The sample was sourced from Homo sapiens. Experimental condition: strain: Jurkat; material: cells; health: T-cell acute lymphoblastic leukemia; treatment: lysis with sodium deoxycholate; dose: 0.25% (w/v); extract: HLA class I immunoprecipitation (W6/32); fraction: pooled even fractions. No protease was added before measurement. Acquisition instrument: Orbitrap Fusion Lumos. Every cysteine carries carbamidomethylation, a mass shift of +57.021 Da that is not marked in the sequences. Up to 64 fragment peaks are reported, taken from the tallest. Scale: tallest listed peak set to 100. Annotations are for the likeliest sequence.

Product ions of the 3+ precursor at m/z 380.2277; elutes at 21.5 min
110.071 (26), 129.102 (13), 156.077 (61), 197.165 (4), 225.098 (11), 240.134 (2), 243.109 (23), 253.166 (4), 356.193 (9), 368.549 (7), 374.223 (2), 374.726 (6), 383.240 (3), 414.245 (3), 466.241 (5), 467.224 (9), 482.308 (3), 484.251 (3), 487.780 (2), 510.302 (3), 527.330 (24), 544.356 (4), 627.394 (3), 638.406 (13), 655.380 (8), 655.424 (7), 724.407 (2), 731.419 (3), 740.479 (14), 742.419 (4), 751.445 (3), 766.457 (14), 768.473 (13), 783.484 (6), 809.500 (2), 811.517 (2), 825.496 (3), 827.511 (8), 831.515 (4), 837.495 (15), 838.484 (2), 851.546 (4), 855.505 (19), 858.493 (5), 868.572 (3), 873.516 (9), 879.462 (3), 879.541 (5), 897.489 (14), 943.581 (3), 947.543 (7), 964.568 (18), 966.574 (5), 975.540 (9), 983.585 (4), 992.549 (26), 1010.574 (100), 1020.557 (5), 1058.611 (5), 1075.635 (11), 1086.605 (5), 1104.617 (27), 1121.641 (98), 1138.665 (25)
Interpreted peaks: 110.071: imm H, 156.077: y1, 225.098: y2-18, 243.109: y2, 356.193: y3, 374.223: precursor-18^3, 383.240: b6-18^2, 414.245: int(REK), 466.241: y4-18, 467.224: y4-17, 484.251: y4, 510.302: b4-17, 527.330: b4, 655.424: b5, 766.457: b6-17, 783.484: b6, 879.541: b7-17, 897.489: y7, 966.574: b8-17, 1010.574: y8, 1138.665: precursor
Sequences that fit:
  KLREKQLSH: confident
Molecular formula: C49H87N17O14; Theoretical neutral mass: 1137.6618 Da; Matched intensity: 47%; Backbone bonds with an ion: 7 of 8; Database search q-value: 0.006; Measured neutral mass: 1137.661 Da